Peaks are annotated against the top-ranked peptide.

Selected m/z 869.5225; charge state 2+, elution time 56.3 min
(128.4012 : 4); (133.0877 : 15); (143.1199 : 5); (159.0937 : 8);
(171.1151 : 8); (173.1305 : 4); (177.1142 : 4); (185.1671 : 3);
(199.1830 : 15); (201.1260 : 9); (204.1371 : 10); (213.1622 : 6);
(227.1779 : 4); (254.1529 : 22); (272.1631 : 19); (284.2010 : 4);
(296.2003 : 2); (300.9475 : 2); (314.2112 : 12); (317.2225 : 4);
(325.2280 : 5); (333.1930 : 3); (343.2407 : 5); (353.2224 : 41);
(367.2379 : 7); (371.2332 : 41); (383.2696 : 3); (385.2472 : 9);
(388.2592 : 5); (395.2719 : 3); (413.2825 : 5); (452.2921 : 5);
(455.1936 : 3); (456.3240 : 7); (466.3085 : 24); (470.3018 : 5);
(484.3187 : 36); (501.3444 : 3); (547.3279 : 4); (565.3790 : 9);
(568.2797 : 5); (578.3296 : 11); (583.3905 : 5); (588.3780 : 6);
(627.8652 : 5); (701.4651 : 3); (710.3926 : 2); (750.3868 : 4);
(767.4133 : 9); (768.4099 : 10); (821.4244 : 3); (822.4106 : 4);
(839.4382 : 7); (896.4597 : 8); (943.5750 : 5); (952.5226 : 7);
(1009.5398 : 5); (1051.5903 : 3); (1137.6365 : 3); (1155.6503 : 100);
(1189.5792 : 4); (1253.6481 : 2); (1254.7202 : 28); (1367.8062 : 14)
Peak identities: {"y11": 1155.6503, "b4-H2O": 353.2224, "b4": 371.2332, "b5": 484.3187, "y12": 1254.7202, "b5-H2O": 466.3085, "b3-H2O": 254.1529, "b3": 272.1631, "y13": 1367.8062, "int TVI": 314.2112, "y11++": 578.3296, "y2": 204.1371, "b6-H2O": 565.3790, "int LSLA": 385.2472, "int VT": 201.1260, "b2": 171.1151, "a5": 456.3240, "int VI": 213.1622, "y6": 588.3780, "b6": 583.3905, "int PDNQL": 568.2797, "int VTVI": 413.2825, "a2": 143.1199, "a4": 343.2407, "y9": 943.5750, "y12++": 627.8652, "y4": 388.2592, "int VT-CO": 173.1305, "y3": 317.2225, "int VI-CO": 185.1671, "int PDNQ": 455.1936, "y5": 501.3444, "y11-H2O": 1137.6365, "y7": 701.4651, "int TVI-H2O": 296.2003}
Interpretation: AVTVIVPDNQLSLAIGK
Estimated probability: 0.99
PTMs: none
Elemental formula: C78H136N20O24
Theoretical neutral mass: 1737.0036 Da
Error: +15.4 ppm
Intensity explained: 75%
Bonds covered: 12 of 16
Precursor neutral mass: 1737.030 Da
Apparently also in the isolation window: IIDSQLSEHQAEGWLEGYTLTGR (3+, m/z 868.44): b2 227.1779, y3 333.1930, y5 547.3279, y6 710.3926, y7 767.4133, y8 896.4597, y9 1009.5398

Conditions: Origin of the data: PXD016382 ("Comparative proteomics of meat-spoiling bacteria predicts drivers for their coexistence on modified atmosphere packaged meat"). Sample conditions: material: bacterial cells; medium: meat simulation medium; time: exponential growth phase. The digestion used trypsin. Spectra were recorded on Q Exactive HF-X using HCD fragmentation.